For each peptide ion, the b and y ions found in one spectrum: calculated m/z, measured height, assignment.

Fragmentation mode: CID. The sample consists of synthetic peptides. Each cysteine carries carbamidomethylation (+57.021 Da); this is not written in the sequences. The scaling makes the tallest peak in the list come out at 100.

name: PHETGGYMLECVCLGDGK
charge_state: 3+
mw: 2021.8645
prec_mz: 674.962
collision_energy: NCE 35
productMz: [204.134,235.119,245.137,319.161,325.152,364.162,371.661,374.687,376.183,437.182,454.702,465.209,489.267,493.724,519.223,522.231,558.245,575.765,579.252,638.260,641.285,649.297,687.794,722.817,742.315,748.366,767.810,779.839,824.352,830.362,852.863,873.356,894.884,908.396,910.376,938.887,986.440,1037.439,1115.483,1150.523,1275.513,1374.582]
rel_int: [9,3,1,20,5,1,4,6,41,15,23,3,30,33,13,3,42,27,4,74,14,90,17,5,24,38,46,2,86,2,57,46,2,64,100,11,18,38,15,9,4,2]
assignment: ["y2","b2","y5²⁺","y3","y6²⁺","b3","b7²⁺","y7²⁺","y4","b8²⁺","y8²⁺","b4","y5","b9²⁺","y9²⁺","b5","b10²⁺","y10²⁺","b6","b11²⁺","y11²⁺","y6","b12²⁺","y12²⁺","b7","y7","b13²⁺","y14²⁺","b14²⁺","y15²⁺","b15²⁺","b8","y16²⁺","y8","b16²⁺","b17²⁺","b9","y9","b10","y10","b11","b12"]

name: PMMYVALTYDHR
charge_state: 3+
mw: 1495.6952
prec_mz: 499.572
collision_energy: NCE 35
productMz: [156.593,175.119,214.106,229.101,295.638,312.178,346.162,360.141,402.704,427.205,438.222,487.756,523.204,569.288,590.268,622.273,634.808,661.799,691.316,693.310,700.328,804.400,806.394,875.437,907.442,974.505,1185.532]
rel_int: [3,6,2,25,11,32,39,8,25,22,10,25,9,20,58,22,100,5,63,64,57,11,22,7,4,2,1]
assignment: ["y2²⁺","y1","y3²⁺","b2","y4²⁺","y2","y5²⁺","b3","y6²⁺","y3","y7²⁺","y8²⁺","b4","y9²⁺","y4","b5","y10²⁺","b11²⁺","y5","b6","y11²⁺","y6","b7","y7","b8","y8","b10"]

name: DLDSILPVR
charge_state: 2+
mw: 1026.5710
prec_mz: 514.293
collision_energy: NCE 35
productMz: [229.118,344.145,371.240,400.237,431.177,484.324,544.261,597.408,657.345,684.440,799.467,853.467]
rel_int: [13,10,47,3,13,100,46,15,36,13,27,2]
assignment: ["b2","b3","y3","y7²⁺","b4","y4","b5","y5","b6","y6","y7","b8"]

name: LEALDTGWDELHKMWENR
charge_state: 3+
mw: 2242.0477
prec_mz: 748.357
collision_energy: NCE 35
productMz: [243.134,314.171,427.255,500.743,542.282,557.285,604.284,621.806,643.330,679.320,700.351,735.324,772.359,800.870,851.394,863.419,908.907,965.449,977.954,1001.457,1065.489]
rel_int: [7,7,2,1,2,1,2,3,2,4,2,3,3,14,22,1,43,26,3,100,9]
assignment: ["b2","b3","b4","y7²⁺","b5","y8²⁺","y4","y9²⁺","b6","y10²⁺","b7","y5","y11²⁺","y12²⁺","y13²⁺","y6","y14²⁺","y15²⁺","b16²⁺","b9","y17²⁺"]

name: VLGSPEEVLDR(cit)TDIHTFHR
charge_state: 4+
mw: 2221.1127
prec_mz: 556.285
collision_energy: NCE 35
productMz: [213.160,230.127,357.213,395.204,454.266,463.236,504.264,513.759,547.278,583.309,592.302,598.812,622.643,649.815,651.654,670.661,697.353,706.849,708.355,712.351,755.892,811.420,820.413,882.444,924.504,925.464,933.461,1039.531]
rel_int: [13,6,5,1,3,13,12,9,32,4,10,2,45,31,7,100,7,41,17,22,10,47,3,2,2,2,5,1]
assignment: ["b2","y3²⁺","b4","y9³⁺","b5","y7²⁺","y12³⁺","y8²⁺","y13³⁺","b6","y9²⁺","b11²⁺","y15³⁺","y10²⁺","y16³⁺","y17³⁺","y5","b13²⁺","y18³⁺","b7","y12²⁺","b8","y13²⁺","b16²⁺","b9","y7","y15²⁺","b10"]

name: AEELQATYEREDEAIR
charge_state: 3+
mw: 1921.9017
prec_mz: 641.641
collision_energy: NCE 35
productMz: [201.087,330.130,359.240,443.214,444.730,488.283,509.252,571.272,590.783,596.286,603.310,660.807,676.826,718.320,732.352,740.855,743.357,797.397,818.360,861.918,874.902,888.453,926.440]
rel_int: [6,9,2,9,6,6,5,6,18,4,4,1,37,3,6,45,3,29,1,100,1,2,2]
assignment: ["b2","b3","y3","b4","y7²⁺","y4","y8²⁺","b5","y9²⁺","b10²⁺","y5","b11²⁺","y11²⁺","b12²⁺","y6","y12²⁺","b7","y13²⁺","b14²⁺","y14²⁺","b15²⁺","y7","y15²⁺"]